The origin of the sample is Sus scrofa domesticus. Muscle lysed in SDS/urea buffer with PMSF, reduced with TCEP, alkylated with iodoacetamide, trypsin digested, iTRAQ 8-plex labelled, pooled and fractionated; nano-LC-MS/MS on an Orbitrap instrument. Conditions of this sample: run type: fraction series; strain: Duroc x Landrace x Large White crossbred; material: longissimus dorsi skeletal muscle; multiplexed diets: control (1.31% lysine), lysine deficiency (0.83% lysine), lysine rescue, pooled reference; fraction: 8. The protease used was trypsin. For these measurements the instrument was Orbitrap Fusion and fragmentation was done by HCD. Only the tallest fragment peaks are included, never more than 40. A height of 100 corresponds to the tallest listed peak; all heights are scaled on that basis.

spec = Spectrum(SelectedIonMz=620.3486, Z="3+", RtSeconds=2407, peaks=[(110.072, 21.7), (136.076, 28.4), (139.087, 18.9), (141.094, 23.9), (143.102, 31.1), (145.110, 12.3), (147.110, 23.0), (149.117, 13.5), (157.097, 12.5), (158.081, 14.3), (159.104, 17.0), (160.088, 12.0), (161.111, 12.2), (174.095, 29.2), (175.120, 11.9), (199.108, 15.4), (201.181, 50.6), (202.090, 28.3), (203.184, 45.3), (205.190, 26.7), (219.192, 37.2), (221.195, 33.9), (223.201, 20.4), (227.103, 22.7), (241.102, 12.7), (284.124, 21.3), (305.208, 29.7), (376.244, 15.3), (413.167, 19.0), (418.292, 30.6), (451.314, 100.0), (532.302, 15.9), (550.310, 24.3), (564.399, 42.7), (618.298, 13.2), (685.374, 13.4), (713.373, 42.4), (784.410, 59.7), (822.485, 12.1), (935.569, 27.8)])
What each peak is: 451.314 (y1); 564.399 (y2); 550.310 (b3); 713.373 (b4); 784.410 (b5); 532.302 (b3-H2O); 685.374 (a4); 284.124 (int. PEG); 413.167 (int. PEGE); 136.076 (imm Y)
Match: [+304.2054]-GSTYAPEGEVLK[+304.2054]
Confidence in the match: probable
Next best: n/a
Calculated monoisotopic mass: 1858.0298 Da
Error: -3.1 ppm
Explained intensity: 35%
Observed mass: 1858.024 Da
Termini: one end was not made by the enzyme